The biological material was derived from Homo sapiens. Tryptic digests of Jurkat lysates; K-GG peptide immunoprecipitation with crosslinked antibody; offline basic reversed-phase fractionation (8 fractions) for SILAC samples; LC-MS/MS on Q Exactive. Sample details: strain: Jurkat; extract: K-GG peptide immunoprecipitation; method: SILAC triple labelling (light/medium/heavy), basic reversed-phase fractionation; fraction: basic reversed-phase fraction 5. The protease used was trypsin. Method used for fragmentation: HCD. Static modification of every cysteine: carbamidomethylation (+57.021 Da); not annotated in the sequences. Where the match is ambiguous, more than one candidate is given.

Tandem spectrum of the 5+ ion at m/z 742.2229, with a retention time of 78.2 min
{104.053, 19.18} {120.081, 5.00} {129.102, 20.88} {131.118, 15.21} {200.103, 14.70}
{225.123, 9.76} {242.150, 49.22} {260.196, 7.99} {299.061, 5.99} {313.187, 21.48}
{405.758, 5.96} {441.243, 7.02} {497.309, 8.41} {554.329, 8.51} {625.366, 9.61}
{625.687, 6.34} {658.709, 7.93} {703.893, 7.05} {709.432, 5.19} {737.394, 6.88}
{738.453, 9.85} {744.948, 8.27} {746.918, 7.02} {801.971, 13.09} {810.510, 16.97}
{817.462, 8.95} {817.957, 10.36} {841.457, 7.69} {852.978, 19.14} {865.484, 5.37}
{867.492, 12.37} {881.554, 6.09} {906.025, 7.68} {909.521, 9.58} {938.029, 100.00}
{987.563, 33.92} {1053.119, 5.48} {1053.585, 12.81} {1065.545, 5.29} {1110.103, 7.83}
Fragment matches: 260.20 = y2 +LK, 810.51 = y7, 405.76 = y7++, 881.55 = y8 +A, 703.89 = y13++, 817.46 = y15++ +NL, 852.98 = y16++ +A, 909.52 = y17++ +L, 938.03 = y18++ +G, 625.69 = y18+++, 987.56 = y19++ +V, 658.71 = y19+++, 1110.10 = y21++ +NM, 242.15 = b2 +IQ, 313.19 = b3 +A, 441.24 = b4 +Q, 554.33 = b5 +L, 625.37 = b6 +A, 738.45 = b7 +L, 709.43 = b14++, 744.95 = b15++ +A, 801.97 = b16++ +N, 867.49 = b17++ +M, 129.10 = y1-H2O, 906.03 = y18-CH4SO++, 225.12 = b2-NH3, 200.10 = internal-QA, 104.05 = imm(M), 817.96 = y15++ isotope
ID: IQAQLALKPGLIGNANMVGLANLHAM[+15.9949]GIAPPKVELK
Conf.: 0.99
Modified residues: oxidation on M26
Monoisotopic mass: 3706.0790 Da
Bond coverage: 18 of 35
Observed mass: 3706.078 Da
Stretches of unproven order: I1-Q2, K8-N14, N22-L23, H24-I28, P30-E34, L35-K36